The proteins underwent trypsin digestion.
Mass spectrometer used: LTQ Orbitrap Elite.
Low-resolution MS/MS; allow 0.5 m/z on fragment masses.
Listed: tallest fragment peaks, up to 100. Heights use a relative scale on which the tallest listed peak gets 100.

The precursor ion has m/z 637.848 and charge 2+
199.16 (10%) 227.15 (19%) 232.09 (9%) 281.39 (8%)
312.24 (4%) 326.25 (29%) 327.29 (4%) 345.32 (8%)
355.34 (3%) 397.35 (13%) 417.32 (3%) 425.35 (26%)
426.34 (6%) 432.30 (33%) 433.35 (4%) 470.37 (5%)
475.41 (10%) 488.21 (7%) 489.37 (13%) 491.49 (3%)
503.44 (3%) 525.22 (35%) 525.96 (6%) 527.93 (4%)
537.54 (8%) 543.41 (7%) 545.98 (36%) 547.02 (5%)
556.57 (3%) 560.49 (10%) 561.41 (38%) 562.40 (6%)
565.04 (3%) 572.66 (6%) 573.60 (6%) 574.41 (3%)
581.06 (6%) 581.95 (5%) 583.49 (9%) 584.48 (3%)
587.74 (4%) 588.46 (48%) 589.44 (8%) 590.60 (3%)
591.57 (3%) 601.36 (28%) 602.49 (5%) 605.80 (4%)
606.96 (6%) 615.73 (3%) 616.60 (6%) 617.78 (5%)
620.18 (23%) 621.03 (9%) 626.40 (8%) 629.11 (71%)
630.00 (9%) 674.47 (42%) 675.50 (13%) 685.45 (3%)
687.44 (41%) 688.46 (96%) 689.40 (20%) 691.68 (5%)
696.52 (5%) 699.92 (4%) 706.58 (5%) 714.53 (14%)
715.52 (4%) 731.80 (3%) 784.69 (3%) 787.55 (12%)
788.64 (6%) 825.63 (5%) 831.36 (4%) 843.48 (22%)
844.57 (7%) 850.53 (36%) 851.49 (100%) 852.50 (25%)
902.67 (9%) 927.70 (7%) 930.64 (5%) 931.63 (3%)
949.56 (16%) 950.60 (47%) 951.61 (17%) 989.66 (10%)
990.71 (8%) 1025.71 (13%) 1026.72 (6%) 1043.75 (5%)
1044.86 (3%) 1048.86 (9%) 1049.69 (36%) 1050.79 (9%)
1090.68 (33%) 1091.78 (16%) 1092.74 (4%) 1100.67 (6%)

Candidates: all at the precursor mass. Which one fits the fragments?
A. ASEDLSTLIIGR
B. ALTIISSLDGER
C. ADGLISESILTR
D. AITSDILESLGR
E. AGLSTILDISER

AITSDILESLGR, candidate D.

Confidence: 0.99
Interpreted peaks:
mz,ion
232.09,y2
345.32,y3
355.34,b4-H2O
432.30,y4
433.35,y4 iso1
470.37,b5-H2O
488.21,b5
543.41,y5-H2O
545.98,y10++
561.41,y5
562.40,y5 iso1
601.36,b6
629.11,p-H2O++
674.47,y6
675.50,y6 iso1
696.52,b7-H2O
714.53,b7
715.52,b7 iso1
787.55,y7
788.64,y7 iso1
843.48,b8
844.57,b8 iso1
902.67,y8
930.64,b9
931.63,b9 iso1
989.66,y9
1043.75,b10
1044.86,b10 iso1
1090.68,y10
1091.78,y10 iso1
1100.67,b11